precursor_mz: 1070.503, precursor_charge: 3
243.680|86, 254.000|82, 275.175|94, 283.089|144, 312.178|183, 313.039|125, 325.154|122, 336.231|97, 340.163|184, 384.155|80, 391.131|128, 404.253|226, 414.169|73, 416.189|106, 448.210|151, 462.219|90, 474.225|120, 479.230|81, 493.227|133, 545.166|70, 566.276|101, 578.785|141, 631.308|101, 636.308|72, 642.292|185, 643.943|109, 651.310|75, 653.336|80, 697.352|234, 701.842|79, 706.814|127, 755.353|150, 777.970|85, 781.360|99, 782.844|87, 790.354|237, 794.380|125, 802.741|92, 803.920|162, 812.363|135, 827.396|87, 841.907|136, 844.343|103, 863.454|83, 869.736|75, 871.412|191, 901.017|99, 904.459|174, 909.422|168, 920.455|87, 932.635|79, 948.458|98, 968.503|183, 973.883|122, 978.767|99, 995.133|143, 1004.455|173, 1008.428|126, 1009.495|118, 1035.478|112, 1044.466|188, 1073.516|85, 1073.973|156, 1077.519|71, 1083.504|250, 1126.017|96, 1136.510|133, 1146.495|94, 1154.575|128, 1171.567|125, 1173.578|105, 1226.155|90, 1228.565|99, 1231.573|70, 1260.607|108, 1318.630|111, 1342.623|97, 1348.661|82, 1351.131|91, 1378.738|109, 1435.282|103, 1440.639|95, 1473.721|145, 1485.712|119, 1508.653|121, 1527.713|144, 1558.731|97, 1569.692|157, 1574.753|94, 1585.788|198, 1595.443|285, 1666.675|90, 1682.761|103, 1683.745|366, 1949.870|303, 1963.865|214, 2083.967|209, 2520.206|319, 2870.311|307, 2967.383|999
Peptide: GGAGPP[+15.9949]GPEGGKGPAGPP[+15.9949]GP[+15.9949]PGTSGPP[+15.9949]GLQGMP[+15.9949]GER
Conf.: less likely, 15%
Other possibilities: GGAGPP[+15.9949]GPEGGKGPAGP[+15.9949]PGPP[+15.9949]GTSGPP[+15.9949]GLQGMP[+15.9949]GER (less likely, 15%); anything else (more likely than not, 70%)
Localization is not certain.
Interpreted peaks (best match): 340.163 is b5+; 474.225 is y4+; 755.353 is b19-H2O++; 790.354 is y7+; 812.363 is b20-NH3++; 841.907 is y17++; 948.458 is b23++; 1035.478 is b13+; 1073.516 is y10+; 1171.567 is y25-H2O++; 1228.565 is y27-H2O++; 1260.607 is b16+; 1527.713 is b19+; 1682.761 is y17+; 1949.870 is y20+; 2870.311 is y31+; 2967.383 is y32+

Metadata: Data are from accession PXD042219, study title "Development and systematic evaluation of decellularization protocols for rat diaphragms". The sample analysed here came from Rattus norvegicus. Digestion enzyme: trypsin. These spectra were measured on impact II.